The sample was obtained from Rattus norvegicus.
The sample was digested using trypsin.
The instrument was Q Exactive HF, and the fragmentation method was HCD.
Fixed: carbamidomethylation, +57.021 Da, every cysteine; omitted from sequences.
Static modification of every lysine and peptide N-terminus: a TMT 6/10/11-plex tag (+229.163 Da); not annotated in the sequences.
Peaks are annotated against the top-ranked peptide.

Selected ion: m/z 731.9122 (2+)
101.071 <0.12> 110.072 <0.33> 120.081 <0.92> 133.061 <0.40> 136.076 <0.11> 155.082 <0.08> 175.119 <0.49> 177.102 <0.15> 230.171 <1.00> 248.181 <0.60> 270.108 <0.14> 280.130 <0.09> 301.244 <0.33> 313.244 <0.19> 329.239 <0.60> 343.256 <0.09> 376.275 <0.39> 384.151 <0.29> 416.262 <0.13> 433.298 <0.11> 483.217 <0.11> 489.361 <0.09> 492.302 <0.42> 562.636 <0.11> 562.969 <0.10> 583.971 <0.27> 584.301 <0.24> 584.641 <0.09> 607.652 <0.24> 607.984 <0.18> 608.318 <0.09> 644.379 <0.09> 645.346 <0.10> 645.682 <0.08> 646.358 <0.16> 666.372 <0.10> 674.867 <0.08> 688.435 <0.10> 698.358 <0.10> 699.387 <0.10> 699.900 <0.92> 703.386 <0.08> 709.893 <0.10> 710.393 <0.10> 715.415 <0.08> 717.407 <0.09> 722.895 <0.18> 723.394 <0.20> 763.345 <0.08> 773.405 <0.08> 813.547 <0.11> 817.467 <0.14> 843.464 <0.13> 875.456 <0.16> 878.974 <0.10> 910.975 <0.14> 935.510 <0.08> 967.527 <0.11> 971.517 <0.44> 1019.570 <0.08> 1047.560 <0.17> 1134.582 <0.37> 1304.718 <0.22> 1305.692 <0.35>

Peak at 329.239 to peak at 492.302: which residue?
A residue mass of 163.063, that of tyrosine (Y), matches the observed gap of 163.063.

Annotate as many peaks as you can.
101.071 is Imm-Q, 136.076 is Imm-Y, 175.119 is y1, 230.171 is cleaved tag, 301.244 is a1, 329.239 is b1, 416.262 is y3, 492.302 is b2, 646.358 is y5, 723.394 is prec-NH3(2+), 817.467 is b5, 971.517 is y8, 1019.570 is a7, 1047.560 is b7, 1134.582 is y9

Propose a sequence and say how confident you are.
1. VYPVETELQR: 0.99